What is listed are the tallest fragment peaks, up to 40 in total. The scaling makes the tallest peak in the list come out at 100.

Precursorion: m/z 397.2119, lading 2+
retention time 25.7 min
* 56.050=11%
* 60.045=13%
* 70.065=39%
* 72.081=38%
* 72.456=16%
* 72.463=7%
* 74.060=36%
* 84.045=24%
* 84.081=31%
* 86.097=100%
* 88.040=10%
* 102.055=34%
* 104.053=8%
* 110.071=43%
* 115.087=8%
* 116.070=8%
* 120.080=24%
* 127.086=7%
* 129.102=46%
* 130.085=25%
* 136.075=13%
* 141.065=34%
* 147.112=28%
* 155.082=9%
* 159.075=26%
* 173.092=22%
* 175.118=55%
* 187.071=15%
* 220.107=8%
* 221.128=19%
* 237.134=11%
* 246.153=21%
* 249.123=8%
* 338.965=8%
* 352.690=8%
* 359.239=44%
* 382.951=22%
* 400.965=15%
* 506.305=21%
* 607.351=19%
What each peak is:
175.118 → y1 +R
246.153 → y2 +A
359.239 → y3 +L
506.305 → y4 +F
607.351 → y5 +T
187.071 → b2 +AD
352.690 → y6-H2O(2+)
159.075 → a2
74.060 → immonium T
86.097 → immonium L/I
88.040 → immonium D
120.080 → immonium F
Interpretation: ADTFLAR - 99%
Elemental formula: C35H56N10O11; Calculated mass: 792.4130 Da; Precursor mass error: -4.7 ppm; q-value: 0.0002; Protein's organism: Nitrospira moscoviensis; Neutral mass: 792.409 Da

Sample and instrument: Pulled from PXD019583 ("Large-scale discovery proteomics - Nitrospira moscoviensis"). The material is from Nitrospira moscoviensis. Sample conditions: run type: fraction series; strain: M-1; genome: NZ_CP011801.1; material: cells; medium: NOB mineral salts medium with nitrite; setting: membrane bioreactor, steady state; extract: soluble protein fraction, high pH reversed-phase fractionated; fraction: high pH fraction 2. Digestion enzyme: trypsin. Acquired on Q Exactive.